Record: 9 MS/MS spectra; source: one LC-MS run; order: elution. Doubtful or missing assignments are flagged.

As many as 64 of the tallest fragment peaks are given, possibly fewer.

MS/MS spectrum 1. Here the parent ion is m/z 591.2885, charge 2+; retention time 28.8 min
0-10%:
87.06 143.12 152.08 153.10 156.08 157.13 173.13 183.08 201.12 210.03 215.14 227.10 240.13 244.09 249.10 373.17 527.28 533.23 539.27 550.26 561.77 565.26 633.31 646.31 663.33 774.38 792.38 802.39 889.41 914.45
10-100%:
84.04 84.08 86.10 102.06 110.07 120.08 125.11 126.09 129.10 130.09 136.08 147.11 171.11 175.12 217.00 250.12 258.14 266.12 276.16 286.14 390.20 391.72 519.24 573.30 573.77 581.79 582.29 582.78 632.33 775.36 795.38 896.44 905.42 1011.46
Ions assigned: 147.11 -> y1 +K | 276.16 -> y2 +E | 390.20 -> y3 +N | 519.24 -> y4 +E | 632.33 -> y5 +L | 795.38 -> y6 +Y | 896.44 -> y7 +T | 1011.46 -> y8 +D | 171.11 -> b1 +[Acetyl]-K | 286.14 -> b2 +D | 550.26 -> b4 +TY | 663.33 -> b5 +L | 792.38 -> b6 +E | 129.10 -> y1-H2O | 130.09 -> y1-NH3 | 373.17 -> y3-NH3 | 533.23 -> b4-NH3 | 646.31 -> b5-NH3 | 775.36 -> b6-NH3 | 143.12 -> a1 | 258.14 -> a2 | 582.29 -> p-H2O++ | 582.78 -> p-NH3++ | 244.09 -> int. EN | 84.04 -> Imm-E-H2O | 84.08 -> Imm-K-NH3 | 86.10 -> Imm-L/I | 87.06 -> Imm-N | 102.06 -> Imm-E | 136.08 -> Imm-Y
Best candidate: [Acetyl]-KDTYLENEK
P(correct): 90%
Taxon: Mus musculus

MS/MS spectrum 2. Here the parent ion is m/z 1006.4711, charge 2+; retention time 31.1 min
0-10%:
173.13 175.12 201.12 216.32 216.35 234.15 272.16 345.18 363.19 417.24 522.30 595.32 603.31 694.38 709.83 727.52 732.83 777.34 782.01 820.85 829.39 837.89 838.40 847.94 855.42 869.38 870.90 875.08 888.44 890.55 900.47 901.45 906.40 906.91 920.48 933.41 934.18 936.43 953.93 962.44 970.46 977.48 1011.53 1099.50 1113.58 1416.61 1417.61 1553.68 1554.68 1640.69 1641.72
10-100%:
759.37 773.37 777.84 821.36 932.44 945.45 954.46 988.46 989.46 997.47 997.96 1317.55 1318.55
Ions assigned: 175.12 -> y1 +R | 417.24 -> y3 +LE | 603.31 -> y5 +GE | 1317.55 -> y10 | 1416.61 -> y11 +V | 1553.68 -> y12 +H | 777.34 -> y12++ | 1640.69 -> y13 +S | 820.85 -> y13++ | 962.44 -> y16++ +LAV | 201.12 -> b2 +SL | 272.16 -> b3 +A | 595.32 -> b6 +VSH | 694.38 -> b7 +V | 953.93 -> y16-NH3++ | 173.13 -> a2 | 821.36 -> y13++ isotope | 1318.55 -> y10 isotope | 1417.61 -> y11 isotope | 1554.68 -> y12 isotope
Best candidate: SLAVSHVC[Carbamidomethyl]Q[Deamidated]C[Carbamidomethyl]HQGELER selected as M+1
P(correct): 45%
Other possibilities: SLAVSHVC[Carbamidomethyl]QC[Carbamidomethyl]HQ[Deamidated]GELER selected as M+1 35%

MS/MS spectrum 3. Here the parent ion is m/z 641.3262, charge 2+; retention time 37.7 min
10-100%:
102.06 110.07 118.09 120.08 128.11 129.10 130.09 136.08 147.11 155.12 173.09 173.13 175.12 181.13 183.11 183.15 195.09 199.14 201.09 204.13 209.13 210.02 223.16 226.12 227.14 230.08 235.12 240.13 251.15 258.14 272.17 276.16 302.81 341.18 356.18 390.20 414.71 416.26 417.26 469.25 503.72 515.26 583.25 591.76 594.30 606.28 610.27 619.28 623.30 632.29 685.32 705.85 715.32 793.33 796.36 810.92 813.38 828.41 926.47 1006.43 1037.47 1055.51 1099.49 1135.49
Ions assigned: 147.11 -> y1 +K | 204.13 -> y2 +G | 469.25 -> y4 +HQ | 685.32 -> y6 +TD | 926.47 -> y8 +LQ | 1055.51 -> y9 +E | 227.14 -> b2 +[Acetyl]-LA | 356.18 -> b3 +E | 129.10 -> y1-H2O | 130.09 -> y1-NH3 | 209.13 -> b2-H2O | 128.11 -> a1 | 199.14 -> a2 | 102.06 -> Imm-E | 110.07 -> Imm-H
Best candidate: [Acetyl]-LAELQTDHQGK
P(correct): 75%

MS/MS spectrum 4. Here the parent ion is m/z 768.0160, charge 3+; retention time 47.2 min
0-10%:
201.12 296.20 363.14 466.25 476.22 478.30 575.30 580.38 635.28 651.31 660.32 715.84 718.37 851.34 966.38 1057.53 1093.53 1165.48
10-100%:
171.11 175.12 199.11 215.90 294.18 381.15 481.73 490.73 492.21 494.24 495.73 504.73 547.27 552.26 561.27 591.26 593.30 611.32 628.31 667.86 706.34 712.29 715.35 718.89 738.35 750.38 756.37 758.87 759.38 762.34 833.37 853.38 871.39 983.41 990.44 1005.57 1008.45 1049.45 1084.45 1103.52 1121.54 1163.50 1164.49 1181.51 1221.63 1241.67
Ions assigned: 712.29 -> y6 | 983.41 -> y9 +PSS | 492.21 -> y9++ | 1084.45 -> y10 +T | 1181.51 -> y11 +P | 591.26 -> y11++ | 381.15 -> b4 | 494.24 -> b5 +I | 593.30 -> b6 +V | 756.37 -> b7 +Y | 871.39 -> b8 +D | 1008.45 -> b9 +H | 504.73 -> b9++ | 1121.54 -> b10 +L | 561.27 -> b10++ | 660.32 -> b12++ +PT | 966.38 -> y9-NH3 | 1163.50 -> y11-H2O | 363.14 -> b4-H2O | 476.22 -> b5-H2O | 575.30 -> b6-H2O | 738.35 -> b7-H2O | 853.38 -> b8-H2O | 990.44 -> b9-H2O | 495.73 -> b9-H2O++ | 1103.52 -> b10-H2O | 552.26 -> b10-H2O++ | 651.31 -> b12-H2O++ | 762.34 -> p-NH3+++ | 171.11 -> int. PT-CO | 199.11 -> int. PT | 635.28 -> int. PSSPHE
Best candidate: EGGHIVYDHLPTPSSPHESEN
P(correct): 99%
Taxon: Mus musculus

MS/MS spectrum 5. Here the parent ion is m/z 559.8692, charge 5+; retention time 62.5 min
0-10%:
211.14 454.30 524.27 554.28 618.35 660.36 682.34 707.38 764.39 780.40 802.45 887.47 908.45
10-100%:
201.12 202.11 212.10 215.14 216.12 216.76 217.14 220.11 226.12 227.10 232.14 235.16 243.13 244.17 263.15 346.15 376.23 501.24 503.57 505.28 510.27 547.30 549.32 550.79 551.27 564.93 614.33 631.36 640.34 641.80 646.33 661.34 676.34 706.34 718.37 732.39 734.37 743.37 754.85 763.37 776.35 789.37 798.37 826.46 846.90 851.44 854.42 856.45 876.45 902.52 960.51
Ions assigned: none
Best candidate: no confident match

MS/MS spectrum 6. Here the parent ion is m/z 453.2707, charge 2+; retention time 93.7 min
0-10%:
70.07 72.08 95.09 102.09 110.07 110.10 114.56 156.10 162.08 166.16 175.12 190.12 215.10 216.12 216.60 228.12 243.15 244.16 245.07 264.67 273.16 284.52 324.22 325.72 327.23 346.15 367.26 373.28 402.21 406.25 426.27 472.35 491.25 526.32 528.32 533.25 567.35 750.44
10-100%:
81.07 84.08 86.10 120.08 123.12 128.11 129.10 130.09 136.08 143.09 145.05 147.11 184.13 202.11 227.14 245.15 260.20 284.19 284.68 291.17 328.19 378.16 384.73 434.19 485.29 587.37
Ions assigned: 147.11 -> y1 +K | 260.20 -> y2 +I | 373.28 -> y3 +L | 472.35 -> y4 +V | 587.37 -> y5 +D | 750.44 -> y6 +Y | 156.10 -> b1 +[Acetyl]-L | 434.19 -> b3 +YD | 533.25 -> b4 +V | 129.10 -> y1-H2O | 130.09 -> y1-NH3 | 128.11 -> a1 | 291.17 -> a2 | 328.19 -> int. DVL | 378.16 -> int. YDV | 491.25 -> int. YDVL | 72.08 -> Imm-V | 84.08 -> Imm-K-NH3 | 86.10 -> Imm-L/I | 136.08 -> Imm-Y
Best candidate: [Acetyl]-LYDVLIK
P(correct): 75%

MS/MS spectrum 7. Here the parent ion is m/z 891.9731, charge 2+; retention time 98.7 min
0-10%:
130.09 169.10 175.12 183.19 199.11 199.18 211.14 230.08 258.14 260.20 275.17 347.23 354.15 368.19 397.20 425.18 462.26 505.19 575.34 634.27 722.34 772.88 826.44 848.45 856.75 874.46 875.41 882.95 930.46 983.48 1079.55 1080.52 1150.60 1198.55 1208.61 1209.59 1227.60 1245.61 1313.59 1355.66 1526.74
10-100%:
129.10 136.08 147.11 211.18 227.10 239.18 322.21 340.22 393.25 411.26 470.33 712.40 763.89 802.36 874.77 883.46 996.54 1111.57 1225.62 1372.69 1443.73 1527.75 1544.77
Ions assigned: 147.11 -> y1 +K | 260.20 -> y2 +L | 347.23 -> y3 +S | 462.26 -> y4 +D | 575.34 -> y5 +L | 712.40 -> y6 +H | 826.44 -> y7 +N | 996.54 -> y9 +GL | 1111.57 -> y10 +D | 1225.62 -> y11 +N | 1372.69 -> y12 +F | 1443.73 -> y13 +A | 1544.77 -> y14 +T | 239.18 -> b2 +[Delta:H(2)C(2)]-VI | 340.22 -> b3 +T | 411.26 -> b4 +A | 1208.61 -> b11 | 129.10 -> y1-H2O | 130.09 -> y1-NH3 | 1355.66 -> y12-NH3 | 1527.75 -> y14-NH3 | 763.89 -> y14-H2O++ | 322.21 -> b3-H2O | 393.25 -> b4-H2O | 211.18 -> a2 | 883.46 -> p-NH3++ | 230.08 -> int. ND
Best candidate: [Delta:H(2)C(2)]-VITAFNDGLNHLDSLK
P(correct): 75%

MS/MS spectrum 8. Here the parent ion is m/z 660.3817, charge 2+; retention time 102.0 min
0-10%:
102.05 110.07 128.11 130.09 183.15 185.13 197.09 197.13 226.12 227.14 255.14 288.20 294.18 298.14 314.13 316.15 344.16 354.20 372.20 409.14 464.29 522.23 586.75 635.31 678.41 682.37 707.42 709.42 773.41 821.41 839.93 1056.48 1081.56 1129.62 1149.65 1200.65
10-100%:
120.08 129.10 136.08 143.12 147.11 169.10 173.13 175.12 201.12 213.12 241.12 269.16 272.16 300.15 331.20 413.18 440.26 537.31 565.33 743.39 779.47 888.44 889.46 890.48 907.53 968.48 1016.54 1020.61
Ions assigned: 147.11 -> y1 +K | 294.18 -> y2 +F | 464.29 -> y4 +GL | 565.33 -> y5 +T | 678.41 -> y6 +L | 779.47 -> y7 +T | 907.53 -> y8 +Q | 1020.61 -> y9 +I | 1149.65 -> y10 +E | 300.15 -> b2 +[Carbamidomethyl]-IE | 129.10 -> y1-H2O | 130.09 -> y1-NH3 | 331.20 -> y6-NH3++ | 143.12 -> a1 | 272.16 -> a2 | 102.05 -> Imm-E | 120.08 -> Imm-F
Best candidate: [Carbamidomethyl]-IEIQTLTGLFK
P(correct): 70%
Other possibilities: IE[Carbamidomethyl]IQTLTGLFK 10%

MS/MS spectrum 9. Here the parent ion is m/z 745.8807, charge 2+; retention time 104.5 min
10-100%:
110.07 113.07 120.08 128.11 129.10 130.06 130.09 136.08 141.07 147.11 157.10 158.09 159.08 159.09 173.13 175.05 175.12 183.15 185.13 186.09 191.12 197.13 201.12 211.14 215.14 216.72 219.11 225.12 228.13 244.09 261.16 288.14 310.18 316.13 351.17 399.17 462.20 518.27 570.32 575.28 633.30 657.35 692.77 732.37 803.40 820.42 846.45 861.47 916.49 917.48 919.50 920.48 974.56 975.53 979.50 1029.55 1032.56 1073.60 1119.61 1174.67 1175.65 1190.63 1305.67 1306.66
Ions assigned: 147.11 -> y1 +K | 518.27 -> y4 +HYA | 633.30 -> y5 +D | 732.37 -> y6 +V | 803.40 -> y7 +A | 916.49 -> y8 +I | 219.11 -> b2 +FA | 462.20 -> b4 +DQ | 575.28 -> b5 +L | 129.10 -> y1-H2O | 130.09 -> y1-NH3 | 201.12 -> y2-NH3 | 316.13 -> b3-H2O | 191.12 -> a2 | 110.07 -> Imm-H | 120.08 -> Imm-F | 136.08 -> Imm-Y
Best candidate: FADQLIAVDHYAK
P(correct): 90%
Taxon: Mus musculus

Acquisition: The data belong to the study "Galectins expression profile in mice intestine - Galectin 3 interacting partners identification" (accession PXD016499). Source species: Mus musculus. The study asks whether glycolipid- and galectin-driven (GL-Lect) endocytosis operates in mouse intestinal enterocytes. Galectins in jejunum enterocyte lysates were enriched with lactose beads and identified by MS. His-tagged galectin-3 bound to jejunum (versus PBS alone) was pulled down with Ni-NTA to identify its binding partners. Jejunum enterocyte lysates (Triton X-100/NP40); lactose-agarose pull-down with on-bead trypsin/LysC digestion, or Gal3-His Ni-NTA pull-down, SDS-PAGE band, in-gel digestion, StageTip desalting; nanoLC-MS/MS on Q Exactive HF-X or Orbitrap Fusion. Recorded for this sample: strain: C57BL/6; material: jejunum enterocytes. Peptides were produced with trypsin as the protease. Fragmentation type: HCD.